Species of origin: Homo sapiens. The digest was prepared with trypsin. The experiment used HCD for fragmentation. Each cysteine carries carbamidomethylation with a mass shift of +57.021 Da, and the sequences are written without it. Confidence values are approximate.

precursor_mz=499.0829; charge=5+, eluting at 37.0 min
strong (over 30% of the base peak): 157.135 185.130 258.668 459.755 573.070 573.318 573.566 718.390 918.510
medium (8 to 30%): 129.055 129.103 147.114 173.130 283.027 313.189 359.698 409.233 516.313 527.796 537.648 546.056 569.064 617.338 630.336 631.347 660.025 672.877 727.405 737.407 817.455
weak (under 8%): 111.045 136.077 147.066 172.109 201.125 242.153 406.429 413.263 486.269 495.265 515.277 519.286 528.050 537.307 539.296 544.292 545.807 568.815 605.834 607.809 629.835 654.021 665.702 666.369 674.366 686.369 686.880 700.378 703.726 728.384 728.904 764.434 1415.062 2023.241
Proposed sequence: ALQALQQEHKAEIITVSDGRGVK (confident)
Calculated monoisotopic mass: 2490.3554 Da
Error: +9.1 ppm
Explained intensity: 49%
Protein match: Vacuolar protein-sorting-associated protein 25 (VPS25, Q9BRG1)
Precursor neutral mass: 2490.378 Da
Identified fragments: y1 at 147.11 | y5(2+) at 258.67 | y6 at 631.35 | y7 at 718.39 | y7(2+) at 359.70 | y8 at 817.46 | y8(2+) at 409.23 | y9 at 918.51 | y9(2+) at 459.76 | y13(2+) at 672.88 | y15(3+) at 537.31 | y18(3+) at 665.70 | b2 at 185.13 | b3 at 313.19 | b12(2+) at 674.37 | y1-H2O at 129.10 | y7-H2O at 700.38 | a2 at 157.14 | internal TV-CO at 173.13 | internal TV at 201.13 | internal LQ at 242.15